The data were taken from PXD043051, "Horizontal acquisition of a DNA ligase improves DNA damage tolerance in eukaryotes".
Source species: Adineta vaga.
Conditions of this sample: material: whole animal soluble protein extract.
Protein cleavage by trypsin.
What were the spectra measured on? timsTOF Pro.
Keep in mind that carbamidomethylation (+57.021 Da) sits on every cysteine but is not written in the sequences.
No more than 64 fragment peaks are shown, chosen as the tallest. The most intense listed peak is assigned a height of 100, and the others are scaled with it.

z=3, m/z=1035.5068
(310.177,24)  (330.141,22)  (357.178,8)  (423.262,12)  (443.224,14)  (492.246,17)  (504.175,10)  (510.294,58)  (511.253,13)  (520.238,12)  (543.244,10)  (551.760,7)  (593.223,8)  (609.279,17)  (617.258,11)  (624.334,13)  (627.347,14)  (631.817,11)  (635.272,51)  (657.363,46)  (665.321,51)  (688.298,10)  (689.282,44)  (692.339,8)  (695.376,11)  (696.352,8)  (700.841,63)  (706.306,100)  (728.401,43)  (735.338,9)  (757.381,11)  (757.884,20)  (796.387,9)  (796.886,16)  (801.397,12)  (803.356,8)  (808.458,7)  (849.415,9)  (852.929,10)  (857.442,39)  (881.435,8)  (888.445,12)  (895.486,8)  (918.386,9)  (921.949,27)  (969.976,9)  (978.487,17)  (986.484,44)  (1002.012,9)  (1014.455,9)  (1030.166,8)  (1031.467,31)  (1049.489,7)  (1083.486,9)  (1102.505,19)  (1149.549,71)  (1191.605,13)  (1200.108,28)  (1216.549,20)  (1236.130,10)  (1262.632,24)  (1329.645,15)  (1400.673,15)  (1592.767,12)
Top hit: LENYDAPDIANIAISNQLYEEAFSIYK (very strong)
Molecular formula: C141H210N32O47; Matched intensity: 69%; Backbone bonds with an ion: 21 of 26; Measured neutral mass: 3103.499 Da
Fragment matches:
mz,ion
310.177,y2
423.262,y3
510.294,y4
657.363,y5
728.401,y6
857.442,y7
986.484,y8
1149.549,y9
1262.632,y10
631.817,y10++
796.387,y13++
852.929,y14++
888.445,y15++
1002.012,y17++
1200.108,y21++
357.178,b3
520.238,b4
635.272,b5
706.306,b6
803.356,b7
918.386,b8
1031.467,b9
1102.505,b10
1216.549,b11
1329.645,b12
1400.673,b13
1191.605,y21-NH3++
617.258,b5-H2O
688.298,b6-H2O
689.282,b6-NH3
492.246,a4
330.141,internal SNQ
443.224,internal ISNQ
511.253,internal FSIY
624.334,internal PDIANI
796.886,y13++ M+1